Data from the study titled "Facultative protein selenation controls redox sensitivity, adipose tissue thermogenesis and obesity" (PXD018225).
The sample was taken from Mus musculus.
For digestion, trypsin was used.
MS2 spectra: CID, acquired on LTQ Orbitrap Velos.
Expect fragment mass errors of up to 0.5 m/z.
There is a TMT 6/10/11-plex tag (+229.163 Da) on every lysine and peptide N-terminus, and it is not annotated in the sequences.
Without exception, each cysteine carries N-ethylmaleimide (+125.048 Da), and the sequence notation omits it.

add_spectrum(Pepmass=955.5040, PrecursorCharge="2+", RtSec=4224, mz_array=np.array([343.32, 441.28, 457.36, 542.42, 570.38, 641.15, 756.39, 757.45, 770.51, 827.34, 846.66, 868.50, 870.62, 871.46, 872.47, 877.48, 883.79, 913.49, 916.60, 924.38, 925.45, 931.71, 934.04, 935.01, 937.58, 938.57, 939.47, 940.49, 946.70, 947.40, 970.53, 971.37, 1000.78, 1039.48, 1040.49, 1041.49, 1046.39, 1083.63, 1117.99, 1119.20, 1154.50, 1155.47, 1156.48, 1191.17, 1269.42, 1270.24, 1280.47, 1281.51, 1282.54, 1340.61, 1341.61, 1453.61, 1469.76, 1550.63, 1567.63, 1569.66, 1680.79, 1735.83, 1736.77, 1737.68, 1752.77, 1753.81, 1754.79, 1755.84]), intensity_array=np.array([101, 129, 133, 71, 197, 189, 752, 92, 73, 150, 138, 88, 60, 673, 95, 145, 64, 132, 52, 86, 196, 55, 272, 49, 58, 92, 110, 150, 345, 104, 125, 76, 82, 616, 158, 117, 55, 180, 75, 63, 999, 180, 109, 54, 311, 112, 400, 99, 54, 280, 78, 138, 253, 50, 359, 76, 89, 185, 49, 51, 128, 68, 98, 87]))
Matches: {"INLADDVLAWEHER": 0.99}
Modified residues: only the fixed ones
Formula: C82[13C]4H133N22[15N]O26
Calculated mass: 1908.9897 Da
Matched intensity: 67%
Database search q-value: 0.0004
From protein: BOS complex subunit NCLN (Ncln, Q8VCM8)
Residues: 361-374
Species: Mus musculus
Observed mass: 1908.993 Da
Order taken from the database: A9-E11, H12-E13
Ion assignments:
y9 1154.50
y5 or b5 756.39
b6 871.46
y8 1039.48
y13 1567.63
precursor-H2O 2+ 946.70
y10 1269.42
y11 or b10 1340.61
b11 1469.76
b3 570.38
b4 641.15
b13 1735.83
y9 isotope 1155.47
b8 1083.63
y8 isotope 1040.49
y6 827.34
y7 940.49
y12 1453.61
b2 457.36
y3 441.28
b7 970.53
y10 isotope 1270.24
b1 343.32
b6 isotope 872.47
b13 2+ 868.50
b7 isotope 971.37
a3 542.42
y13-NH3 1550.63
b13 isotope 1736.77